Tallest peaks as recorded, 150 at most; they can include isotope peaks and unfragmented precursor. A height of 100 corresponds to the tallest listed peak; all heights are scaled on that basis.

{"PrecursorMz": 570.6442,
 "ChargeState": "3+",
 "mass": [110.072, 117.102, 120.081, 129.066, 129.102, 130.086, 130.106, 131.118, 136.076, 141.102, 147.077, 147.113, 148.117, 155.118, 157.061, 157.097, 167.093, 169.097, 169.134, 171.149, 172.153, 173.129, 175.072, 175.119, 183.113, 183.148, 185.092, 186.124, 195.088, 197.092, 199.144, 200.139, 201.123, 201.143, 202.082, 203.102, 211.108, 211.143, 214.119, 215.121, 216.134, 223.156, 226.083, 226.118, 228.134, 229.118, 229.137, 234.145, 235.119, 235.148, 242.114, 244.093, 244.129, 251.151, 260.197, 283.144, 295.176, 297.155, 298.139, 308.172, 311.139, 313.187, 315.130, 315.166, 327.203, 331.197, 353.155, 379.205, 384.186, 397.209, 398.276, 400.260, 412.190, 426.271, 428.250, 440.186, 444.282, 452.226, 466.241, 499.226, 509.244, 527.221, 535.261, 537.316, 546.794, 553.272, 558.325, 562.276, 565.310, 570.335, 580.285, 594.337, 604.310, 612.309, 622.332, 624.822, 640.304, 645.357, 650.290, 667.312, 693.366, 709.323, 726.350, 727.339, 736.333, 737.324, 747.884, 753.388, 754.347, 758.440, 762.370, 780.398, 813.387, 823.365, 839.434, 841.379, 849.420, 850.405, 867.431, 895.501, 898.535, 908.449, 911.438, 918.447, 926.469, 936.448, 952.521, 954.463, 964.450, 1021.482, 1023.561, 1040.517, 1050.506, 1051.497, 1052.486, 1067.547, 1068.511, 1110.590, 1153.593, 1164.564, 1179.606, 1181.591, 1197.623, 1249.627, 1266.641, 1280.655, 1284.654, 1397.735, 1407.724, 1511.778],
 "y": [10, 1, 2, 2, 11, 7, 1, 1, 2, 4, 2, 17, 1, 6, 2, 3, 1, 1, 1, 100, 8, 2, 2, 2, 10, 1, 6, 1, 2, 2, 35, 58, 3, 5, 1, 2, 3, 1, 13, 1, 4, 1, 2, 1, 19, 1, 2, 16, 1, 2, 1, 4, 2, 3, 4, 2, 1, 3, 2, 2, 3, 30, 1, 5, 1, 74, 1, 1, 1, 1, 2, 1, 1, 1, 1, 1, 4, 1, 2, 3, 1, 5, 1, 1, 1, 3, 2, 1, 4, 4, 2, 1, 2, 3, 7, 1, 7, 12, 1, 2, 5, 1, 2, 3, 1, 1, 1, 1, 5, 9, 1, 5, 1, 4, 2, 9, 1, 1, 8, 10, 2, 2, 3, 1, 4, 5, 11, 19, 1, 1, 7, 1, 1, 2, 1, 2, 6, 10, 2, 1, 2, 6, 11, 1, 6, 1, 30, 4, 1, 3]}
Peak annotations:
- 147.113: y1
- 234.145: y2
- 331.197: y3
- 444.282: y4
- 558.325: y5
- 645.357: y6
- 758.440: y7
- 895.501: y8
- 952.521: y9
- 1023.561: y10
- 1110.590: y11
- 1197.623: y12
- 1284.654: y13
- 1397.735: y14
- 1511.778: y15
- 199.144: b2
- 313.187: b3
- 426.271: b4
- 1266.641: b13
- 129.102: y1-H2O
- 130.086: y1-NH3
- 216.134: y2-H2O
- 157.097: y3-H2O(2+)
- 546.794: y11-H2O(2+)
- 1179.606: y12-H2O
- 747.884: y15-NH3(2+)
- 295.176: b3-H2O
- 1249.627: b13-NH3
- 624.822: b13-H2O(2+)
- 171.149: a2
- 398.276: a4
- 129.066: int. AG
- 147.077: int. SS-CO
- 157.061: int. SS-H2O
- 167.093: int. GH-CO
- 173.129: int. IS-CO
- 175.072: int. SS
- 183.113: int. IS-H2O
- 183.148: int. IP-CO
- 185.092: int. PS
- 186.124: int. VN-CO
- 195.088: int. GH
- 200.139: int. NI-CO
- 201.123: int. IS
- 202.082: int. SN
- 211.143: int. IP
- 214.119: int. VN
- 223.156: int. HL-CO
- 228.134: int. NI
- 251.151: int. HL
- 297.155: int. NIS-H2O
- 308.172: int. GHL
- 315.166: int. NIS
- 327.203: int. VNI
- 353.155: int. SAGH
- 428.250: int. LSNI
- 452.226: int. HLSN
- 110.072: imm H
- 130.106: y1-H2O M+1
- 148.117: y1 M+1
- 172.153: a2 M+1
- 201.143: int. NI-CO M+1
- 215.121: int. VN M+1
- 229.137: int. NI M+1
- 235.148: y2 M+1
Best candidate: VVNISSSAGHLSNIPSK
ID confidence: very high, 99%
Elemental formula: C73H124N22O25; Theoretical neutral mass: 1708.9108 Da; Precursor mass error: -0.0 ppm; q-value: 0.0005; Order taken from the database: none

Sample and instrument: Organisms in this study: Spodoptera frugiperda and Trichoplusia ni. Proteins were cut into peptides with trypsin. The software merged each recognised isotope cluster into one peak at charge 1.